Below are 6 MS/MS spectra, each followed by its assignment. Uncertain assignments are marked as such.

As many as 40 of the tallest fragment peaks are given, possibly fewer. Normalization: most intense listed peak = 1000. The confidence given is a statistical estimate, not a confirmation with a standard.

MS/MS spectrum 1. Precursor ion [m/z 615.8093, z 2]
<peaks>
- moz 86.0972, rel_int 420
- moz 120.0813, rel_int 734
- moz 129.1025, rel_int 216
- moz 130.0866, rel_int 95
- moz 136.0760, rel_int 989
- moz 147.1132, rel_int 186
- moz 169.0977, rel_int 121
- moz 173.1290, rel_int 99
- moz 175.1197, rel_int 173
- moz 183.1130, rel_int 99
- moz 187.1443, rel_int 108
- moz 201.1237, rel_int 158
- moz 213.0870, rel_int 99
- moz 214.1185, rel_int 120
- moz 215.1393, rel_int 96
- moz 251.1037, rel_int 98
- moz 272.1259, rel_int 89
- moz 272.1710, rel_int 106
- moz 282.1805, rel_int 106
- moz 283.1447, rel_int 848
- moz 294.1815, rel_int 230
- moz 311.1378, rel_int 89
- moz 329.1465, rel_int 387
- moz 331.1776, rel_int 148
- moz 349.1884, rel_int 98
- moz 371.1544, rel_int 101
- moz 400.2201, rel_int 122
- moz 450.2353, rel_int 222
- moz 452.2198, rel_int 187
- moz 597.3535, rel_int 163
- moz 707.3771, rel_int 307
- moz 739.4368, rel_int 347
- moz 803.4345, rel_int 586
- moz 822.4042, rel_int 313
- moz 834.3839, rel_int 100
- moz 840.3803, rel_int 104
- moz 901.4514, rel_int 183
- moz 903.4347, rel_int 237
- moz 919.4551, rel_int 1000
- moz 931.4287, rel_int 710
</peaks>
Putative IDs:
- LSVPTS[Formyl]EWQR [0.25]
- LSVPT[Formyl]SEWQR [0.10]
The site of the modification is ambiguous.
Ion assignments, assuming the first:
<peaks>
- moz 86.0972, rel_int 420, ann Imm-L/I
- moz 120.0813, rel_int 734, ann ?
- moz 129.1025, rel_int 216, ann ?
- moz 130.0866, rel_int 95, ann ?
- moz 136.0760, rel_int 989, ann ?
- moz 147.1132, rel_int 186, ann ?
- moz 169.0977, rel_int 121, ann ?
- moz 173.1290, rel_int 99, ann a2+
- moz 175.1197, rel_int 173, ann y1+
- moz 183.1130, rel_int 99, ann b2-H2O+
- moz 187.1443, rel_int 108, ann ?
- moz 201.1237, rel_int 158, ann b2+
- moz 213.0870, rel_int 99, ann ?
- moz 214.1185, rel_int 120, ann ?
- moz 215.1393, rel_int 96, ann ?
- moz 251.1037, rel_int 98, ann ?
- moz 272.1259, rel_int 89, ann ?
- moz 272.1710, rel_int 106, ann ?
- moz 282.1805, rel_int 106, ann b3-H2O+
- moz 283.1447, rel_int 848, ann ?
- moz 294.1815, rel_int 230, ann ?
- moz 311.1378, rel_int 89, ann ?
- moz 329.1465, rel_int 387, ann ?
- moz 331.1776, rel_int 148, ann ?
- moz 349.1884, rel_int 98, ann ?
- moz 371.1544, rel_int 101, ann ?
- moz 400.2201, rel_int 122, ann ?
- moz 450.2353, rel_int 222, ann ?
- moz 452.2198, rel_int 187, ann ?
- moz 597.3535, rel_int 163, ann ?
- moz 707.3771, rel_int 307, ann ?
- moz 739.4368, rel_int 347, ann ?
- moz 803.4345, rel_int 586, ann ?
- moz 822.4042, rel_int 313, ann ?
- moz 834.3839, rel_int 100, ann y6+
- moz 840.3803, rel_int 104, ann ?
- moz 901.4514, rel_int 183, ann ?
- moz 903.4347, rel_int 237, ann ?
- moz 919.4551, rel_int 1000, ann ?
- moz 931.4287, rel_int 710, ann y7+
</peaks>

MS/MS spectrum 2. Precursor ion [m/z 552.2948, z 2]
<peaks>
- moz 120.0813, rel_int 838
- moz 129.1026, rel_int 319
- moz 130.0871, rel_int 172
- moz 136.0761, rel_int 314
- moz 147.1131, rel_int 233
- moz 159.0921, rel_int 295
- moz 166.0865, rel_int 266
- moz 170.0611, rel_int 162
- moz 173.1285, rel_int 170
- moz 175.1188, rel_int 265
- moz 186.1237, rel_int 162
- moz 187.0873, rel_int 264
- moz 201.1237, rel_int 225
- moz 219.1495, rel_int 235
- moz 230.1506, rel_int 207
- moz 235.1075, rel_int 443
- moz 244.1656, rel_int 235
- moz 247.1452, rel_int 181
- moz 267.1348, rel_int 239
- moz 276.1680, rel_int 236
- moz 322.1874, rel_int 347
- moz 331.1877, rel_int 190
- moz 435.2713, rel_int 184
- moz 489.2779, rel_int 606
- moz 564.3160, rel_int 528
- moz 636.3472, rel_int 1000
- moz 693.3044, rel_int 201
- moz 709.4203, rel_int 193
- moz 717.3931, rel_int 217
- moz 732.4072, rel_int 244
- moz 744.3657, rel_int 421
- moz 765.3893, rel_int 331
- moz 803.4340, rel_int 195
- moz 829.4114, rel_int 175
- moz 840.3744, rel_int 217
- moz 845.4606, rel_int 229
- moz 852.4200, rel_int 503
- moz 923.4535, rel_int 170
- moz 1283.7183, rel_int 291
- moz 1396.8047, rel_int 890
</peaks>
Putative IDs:
- FVIPNADATR [0.75]
Ion assignments:
<peaks>
- moz 120.0813, rel_int 838, ann Imm-F
- moz 129.1026, rel_int 319, ann ?
- moz 130.0871, rel_int 172, ann ?
- moz 136.0761, rel_int 314, ann ?
- moz 147.1131, rel_int 233, ann ?
- moz 159.0921, rel_int 295, ann ?
- moz 166.0865, rel_int 266, ann ?
- moz 170.0611, rel_int 162, ann ?
- moz 173.1285, rel_int 170, ann ?
- moz 175.1188, rel_int 265, ann y1+
- moz 186.1237, rel_int 162, ann ?
- moz 187.0873, rel_int 264, ann ?
- moz 201.1237, rel_int 225, ann ?
- moz 219.1495, rel_int 235, ann a2+
- moz 230.1506, rel_int 207, ann ?
- moz 235.1075, rel_int 443, ann ?
- moz 244.1656, rel_int 235, ann ?
- moz 247.1452, rel_int 181, ann b2+
- moz 267.1348, rel_int 239, ann y5++
- moz 276.1680, rel_int 236, ann y2+
- moz 322.1874, rel_int 347, ann ?
- moz 331.1877, rel_int 190, ann ?
- moz 435.2713, rel_int 184, ann ?
- moz 489.2779, rel_int 606, ann ?
- moz 564.3160, rel_int 528, ann ?
- moz 636.3472, rel_int 1000, ann ?
- moz 693.3044, rel_int 201, ann ?
- moz 709.4203, rel_int 193, ann ?
- moz 717.3931, rel_int 217, ann ?
- moz 732.4072, rel_int 244, ann ?
- moz 744.3657, rel_int 421, ann y7+
- moz 765.3893, rel_int 331, ann ?
- moz 803.4340, rel_int 195, ann ?
- moz 829.4114, rel_int 175, ann ?
- moz 840.3744, rel_int 217, ann ?
- moz 845.4606, rel_int 229, ann ?
- moz 852.4200, rel_int 503, ann ?
- moz 923.4535, rel_int 170, ann ?
- moz 1283.7183, rel_int 291, ann ?
- moz 1396.8047, rel_int 890, ann ?
</peaks>

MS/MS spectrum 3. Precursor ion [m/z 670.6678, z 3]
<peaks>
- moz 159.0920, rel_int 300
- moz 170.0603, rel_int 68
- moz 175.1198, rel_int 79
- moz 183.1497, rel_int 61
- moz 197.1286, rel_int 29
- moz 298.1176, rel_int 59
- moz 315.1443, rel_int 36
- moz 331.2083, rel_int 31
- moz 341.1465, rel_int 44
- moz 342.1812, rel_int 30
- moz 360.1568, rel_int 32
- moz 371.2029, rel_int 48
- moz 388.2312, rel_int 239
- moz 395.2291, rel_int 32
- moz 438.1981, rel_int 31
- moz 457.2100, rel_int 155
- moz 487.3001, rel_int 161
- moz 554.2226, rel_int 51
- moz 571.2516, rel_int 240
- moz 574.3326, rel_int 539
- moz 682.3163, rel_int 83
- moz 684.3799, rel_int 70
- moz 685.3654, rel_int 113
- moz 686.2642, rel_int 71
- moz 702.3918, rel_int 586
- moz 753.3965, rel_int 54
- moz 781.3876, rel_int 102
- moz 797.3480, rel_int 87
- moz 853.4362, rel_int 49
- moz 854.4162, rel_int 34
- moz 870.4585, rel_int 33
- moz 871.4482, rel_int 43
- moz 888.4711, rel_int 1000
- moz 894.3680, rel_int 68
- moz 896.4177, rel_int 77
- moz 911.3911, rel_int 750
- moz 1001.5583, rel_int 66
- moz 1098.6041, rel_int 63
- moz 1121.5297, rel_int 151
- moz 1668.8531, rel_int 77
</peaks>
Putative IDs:
- DPQPPFDNPLWQSVGGVR selected as M+1 [0.99]
Formula: C91H133N25O27; Theoretical neutral mass: 2007.9803 Da; Intensity explained: 88%; Backbone bonds with an ion: 13 of 17; Organism: Sordaria macrospora
Ion assignments:
<peaks>
- moz 159.0920, rel_int 300, ann Imm-W
- moz 170.0603, rel_int 68, ann ?
- moz 175.1198, rel_int 79, ann y1+
- moz 183.1497, rel_int 61, ann ?
- moz 197.1286, rel_int 29, ann ?
- moz 298.1176, rel_int 59, ann ?
- moz 315.1443, rel_int 36, ann WQ internal
- moz 331.2083, rel_int 31, ann y3+
- moz 341.1465, rel_int 44, ann b3+
- moz 342.1812, rel_int 30, ann PPF internal
- moz 360.1568, rel_int 32, ann PFD internal
- moz 371.2029, rel_int 48, ann y4-NH3+
- moz 388.2312, rel_int 239, ann y4+
- moz 395.2291, rel_int 32, ann ?
- moz 438.1981, rel_int 31, ann b4+
- moz 457.2100, rel_int 155, ann PPFD internal
- moz 487.3001, rel_int 161, ann y5+
- moz 554.2226, rel_int 51, ann ?
- moz 571.2516, rel_int 240, ann PPFDN internal
- moz 574.3326, rel_int 539, ann y6+
- moz 682.3163, rel_int 83, ann b6+
- moz 684.3799, rel_int 70, ann y7-H2O+
- moz 685.3654, rel_int 113, ann y7-NH3+
- moz 686.2642, rel_int 71, ann ?
- moz 702.3918, rel_int 586, ann y7+
- moz 753.3965, rel_int 54, ann ?
- moz 781.3876, rel_int 102, ann ?
- moz 797.3480, rel_int 87, ann b7+
- moz 853.4362, rel_int 49, ann ?
- moz 854.4162, rel_int 34, ann ?
- moz 870.4585, rel_int 33, ann y8-H2O+
- moz 871.4482, rel_int 43, ann y8-NH3+
- moz 888.4711, rel_int 1000, ann y8+
- moz 894.3680, rel_int 68, ann b8-NH3+
- moz 896.4177, rel_int 77, ann ?
- moz 911.3911, rel_int 750, ann b8+
- moz 1001.5583, rel_int 66, ann y9+
- moz 1098.6041, rel_int 63, ann y10+
- moz 1121.5297, rel_int 151, ann b10+
- moz 1668.8531, rel_int 77, ann y15+
</peaks>

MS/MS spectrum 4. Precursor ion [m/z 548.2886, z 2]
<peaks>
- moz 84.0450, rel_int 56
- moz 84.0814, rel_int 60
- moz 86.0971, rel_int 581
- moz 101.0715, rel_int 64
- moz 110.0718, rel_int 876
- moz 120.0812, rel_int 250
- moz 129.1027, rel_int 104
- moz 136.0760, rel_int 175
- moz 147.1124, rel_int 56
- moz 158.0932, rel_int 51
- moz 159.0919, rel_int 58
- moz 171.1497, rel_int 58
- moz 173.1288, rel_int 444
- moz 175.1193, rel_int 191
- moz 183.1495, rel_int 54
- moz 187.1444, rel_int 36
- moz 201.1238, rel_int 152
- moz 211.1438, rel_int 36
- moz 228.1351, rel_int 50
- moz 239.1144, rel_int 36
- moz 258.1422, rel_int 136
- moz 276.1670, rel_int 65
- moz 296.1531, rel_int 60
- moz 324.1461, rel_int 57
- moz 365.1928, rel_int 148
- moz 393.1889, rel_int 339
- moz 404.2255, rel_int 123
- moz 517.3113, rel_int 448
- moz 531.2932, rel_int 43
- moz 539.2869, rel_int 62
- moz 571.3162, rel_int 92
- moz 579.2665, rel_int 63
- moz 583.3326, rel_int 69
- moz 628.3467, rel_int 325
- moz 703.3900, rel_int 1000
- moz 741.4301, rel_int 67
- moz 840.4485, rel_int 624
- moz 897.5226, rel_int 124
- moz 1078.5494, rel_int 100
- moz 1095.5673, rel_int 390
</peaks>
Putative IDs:
- [Formyl]-NLHWLQTR [0.85]
Formula: C49H74N16O13; Theoretical neutral mass: 1094.5621 Da; Intensity explained: 69%; Backbone bonds with an ion: 6 of 7; Organism: Sordaria macrospora
Ion assignments:
<peaks>
- moz 84.0450, rel_int 56, ann Imm-Q-NH3
- moz 84.0814, rel_int 60, ann ?
- moz 86.0971, rel_int 581, ann Imm-L/I
- moz 101.0715, rel_int 64, ann Imm-Q
- moz 110.0718, rel_int 876, ann Imm-H
- moz 120.0812, rel_int 250, ann ?
- moz 129.1027, rel_int 104, ann ?
- moz 136.0760, rel_int 175, ann ?
- moz 147.1124, rel_int 56, ann ?
- moz 158.0932, rel_int 51, ann y1-NH3+
- moz 159.0919, rel_int 58, ann Imm-W
- moz 171.1497, rel_int 58, ann ?
- moz 173.1288, rel_int 444, ann ?
- moz 175.1193, rel_int 191, ann y1+
- moz 183.1495, rel_int 54, ann ?
- moz 187.1444, rel_int 36, ann ?
- moz 201.1238, rel_int 152, ann ?
- moz 211.1438, rel_int 36, ann ?
- moz 228.1351, rel_int 50, ann a2+
- moz 239.1144, rel_int 36, ann ?
- moz 258.1422, rel_int 136, ann ?
- moz 276.1670, rel_int 65, ann y2+
- moz 296.1531, rel_int 60, ann HW-CO internal
- moz 324.1461, rel_int 57, ann HW internal
- moz 365.1928, rel_int 148, ann a3+
- moz 393.1889, rel_int 339, ann b3+
- moz 404.2255, rel_int 123, ann y3+
- moz 517.3113, rel_int 448, ann y4+
- moz 531.2932, rel_int 43, ann ?
- moz 539.2869, rel_int 62, ann precursor-H2O++
- moz 571.3162, rel_int 92, ann ?
- moz 579.2665, rel_int 63, ann b4+
- moz 583.3326, rel_int 69, ann ?
- moz 628.3467, rel_int 325, ann ?
- moz 703.3900, rel_int 1000, ann y5+
- moz 741.4301, rel_int 67, ann ?
- moz 840.4485, rel_int 624, ann y6+
- moz 897.5226, rel_int 124, ann ?
- moz 1078.5494, rel_int 100, ann ?
- moz 1095.5673, rel_int 390, ann precursor+
</peaks>

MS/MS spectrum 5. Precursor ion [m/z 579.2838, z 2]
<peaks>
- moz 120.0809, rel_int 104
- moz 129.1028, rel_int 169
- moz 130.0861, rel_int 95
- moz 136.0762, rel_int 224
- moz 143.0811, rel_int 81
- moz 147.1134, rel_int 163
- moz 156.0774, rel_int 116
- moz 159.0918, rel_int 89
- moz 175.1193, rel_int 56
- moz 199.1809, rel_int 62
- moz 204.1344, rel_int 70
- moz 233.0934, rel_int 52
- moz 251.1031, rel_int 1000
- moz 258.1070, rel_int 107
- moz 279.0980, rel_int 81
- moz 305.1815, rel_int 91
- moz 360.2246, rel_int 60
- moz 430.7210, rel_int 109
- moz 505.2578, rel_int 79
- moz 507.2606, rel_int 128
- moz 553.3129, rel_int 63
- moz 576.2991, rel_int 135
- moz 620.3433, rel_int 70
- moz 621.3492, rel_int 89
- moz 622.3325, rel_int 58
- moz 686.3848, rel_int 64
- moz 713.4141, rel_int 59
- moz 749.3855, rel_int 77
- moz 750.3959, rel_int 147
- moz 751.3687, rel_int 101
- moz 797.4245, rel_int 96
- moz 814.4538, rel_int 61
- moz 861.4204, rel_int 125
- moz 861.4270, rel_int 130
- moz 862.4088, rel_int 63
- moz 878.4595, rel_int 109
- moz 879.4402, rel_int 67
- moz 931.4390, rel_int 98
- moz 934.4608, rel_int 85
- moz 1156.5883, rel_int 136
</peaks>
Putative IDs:
- M[Oxidation]TDQLVQVAH [0.45]
- IPEEEEAGVGK [0.20]
The fragments do not clearly separate these candidates.
Ion assignments, assuming the first:
<peaks>
- moz 120.0809, rel_int 104, ann ?
- moz 129.1028, rel_int 169, ann ?
- moz 130.0861, rel_int 95, ann ?
- moz 136.0762, rel_int 224, ann ?
- moz 143.0811, rel_int 81, ann ?
- moz 147.1134, rel_int 163, ann ?
- moz 156.0774, rel_int 116, ann y1+
- moz 159.0918, rel_int 89, ann ?
- moz 175.1193, rel_int 56, ann ?
- moz 199.1809, rel_int 62, ann ?
- moz 204.1344, rel_int 70, ann ?
- moz 233.0934, rel_int 52, ann ?
- moz 251.1031, rel_int 1000, ann ?
- moz 258.1070, rel_int 107, ann ?
- moz 279.0980, rel_int 81, ann ?
- moz 305.1815, rel_int 91, ann ?
- moz 360.2246, rel_int 60, ann ?
- moz 430.7210, rel_int 109, ann ?
- moz 505.2578, rel_int 79, ann ?
- moz 507.2606, rel_int 128, ann ?
- moz 553.3129, rel_int 63, ann y5+
- moz 576.2991, rel_int 135, ann ?
- moz 620.3433, rel_int 70, ann ?
- moz 621.3492, rel_int 89, ann ?
- moz 622.3325, rel_int 58, ann ?
- moz 686.3848, rel_int 64, ann ?
- moz 713.4141, rel_int 59, ann ?
- moz 749.3855, rel_int 77, ann ?
- moz 750.3959, rel_int 147, ann ?
- moz 751.3687, rel_int 101, ann ?
- moz 797.4245, rel_int 96, ann ?
- moz 814.4538, rel_int 61, ann ?
- moz 861.4204, rel_int 125, ann ?
- moz 861.4270, rel_int 130, ann ?
- moz 862.4088, rel_int 63, ann ?
- moz 878.4595, rel_int 109, ann ?
- moz 879.4402, rel_int 67, ann ?
- moz 931.4390, rel_int 98, ann b8+
- moz 934.4608, rel_int 85, ann ?
- moz 1156.5883, rel_int 136, ann ?
</peaks>

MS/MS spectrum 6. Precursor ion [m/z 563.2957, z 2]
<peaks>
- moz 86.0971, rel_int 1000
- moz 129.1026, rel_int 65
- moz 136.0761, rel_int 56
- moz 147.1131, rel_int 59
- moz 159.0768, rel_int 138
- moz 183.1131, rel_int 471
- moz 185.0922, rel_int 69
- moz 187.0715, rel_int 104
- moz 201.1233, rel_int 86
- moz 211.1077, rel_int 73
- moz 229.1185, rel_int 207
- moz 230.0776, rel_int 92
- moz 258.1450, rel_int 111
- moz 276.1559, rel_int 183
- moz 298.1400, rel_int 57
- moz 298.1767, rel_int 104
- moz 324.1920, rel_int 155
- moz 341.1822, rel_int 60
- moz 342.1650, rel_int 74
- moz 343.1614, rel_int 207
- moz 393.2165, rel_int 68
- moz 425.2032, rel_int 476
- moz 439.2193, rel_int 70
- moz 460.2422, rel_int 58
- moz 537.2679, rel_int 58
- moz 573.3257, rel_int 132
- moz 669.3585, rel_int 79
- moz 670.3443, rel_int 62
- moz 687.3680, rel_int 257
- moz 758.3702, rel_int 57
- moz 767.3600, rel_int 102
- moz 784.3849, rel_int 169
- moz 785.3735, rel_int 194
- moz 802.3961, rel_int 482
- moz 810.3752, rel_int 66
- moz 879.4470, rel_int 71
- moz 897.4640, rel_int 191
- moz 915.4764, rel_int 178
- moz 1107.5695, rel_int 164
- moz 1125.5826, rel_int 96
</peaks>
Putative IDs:
- SLASIGSAYEK [0.40]
Ion assignments:
<peaks>
- moz 86.0971, rel_int 1000, ann Imm-L/I
- moz 129.1026, rel_int 65, ann y1-H2O+
- moz 136.0761, rel_int 56, ann Imm-Y
- moz 147.1131, rel_int 59, ann y1+
- moz 159.0768, rel_int 138, ann ?
- moz 183.1131, rel_int 471, ann b2-H2O+
- moz 185.0922, rel_int 69, ann ?
- moz 187.0715, rel_int 104, ann ?
- moz 201.1233, rel_int 86, ann b2+
- moz 211.1077, rel_int 73, ann ?
- moz 229.1185, rel_int 207, ann ?
- moz 230.0776, rel_int 92, ann ?
- moz 258.1450, rel_int 111, ann y2-H2O+
- moz 276.1559, rel_int 183, ann y2+
- moz 298.1400, rel_int 57, ann ?
- moz 298.1767, rel_int 104, ann ?
- moz 324.1920, rel_int 155, ann ?
- moz 341.1822, rel_int 60, ann b4-H2O+
- moz 342.1650, rel_int 74, ann ?
- moz 343.1614, rel_int 207, ann ?
- moz 393.2165, rel_int 68, ann ?
- moz 425.2032, rel_int 476, ann ?
- moz 439.2193, rel_int 70, ann y3+
- moz 460.2422, rel_int 58, ann ?
- moz 537.2679, rel_int 58, ann ?
- moz 573.3257, rel_int 132, ann ?
- moz 669.3585, rel_int 79, ann b8-H2O+
- moz 670.3443, rel_int 62, ann ?
- moz 687.3680, rel_int 257, ann b8+
- moz 758.3702, rel_int 57, ann ?
- moz 767.3600, rel_int 102, ann ?
- moz 784.3849, rel_int 169, ann ?
- moz 785.3735, rel_int 194, ann ?
- moz 802.3961, rel_int 482, ann ?
- moz 810.3752, rel_int 66, ann ?
- moz 879.4470, rel_int 71, ann ?
- moz 897.4640, rel_int 191, ann ?
- moz 915.4764, rel_int 178, ann ?
- moz 1107.5695, rel_int 164, ann ?
- moz 1125.5826, rel_int 96, ann precursor+
</peaks>

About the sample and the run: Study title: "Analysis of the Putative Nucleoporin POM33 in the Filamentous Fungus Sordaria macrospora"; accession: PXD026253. Organism: Sordaria macrospora. The study asks which proteins interact with the putative nucleoporin POM33 in Sordaria macrospora, and whether it anchors the STRIPAK complex. TagRFP-T pulldowns from a POM33-TagRFP-T complemented deletion strain were compared with a free TagRFP-T control strain, with three biological replicates in two independent experiments, followed by label-free quantification. Enzyme: trypsin. Acquisition was done on Q Exactive HF. Multiply charged fragments may be listed at their singly charged m/z, since the data were charge-deconvoluted.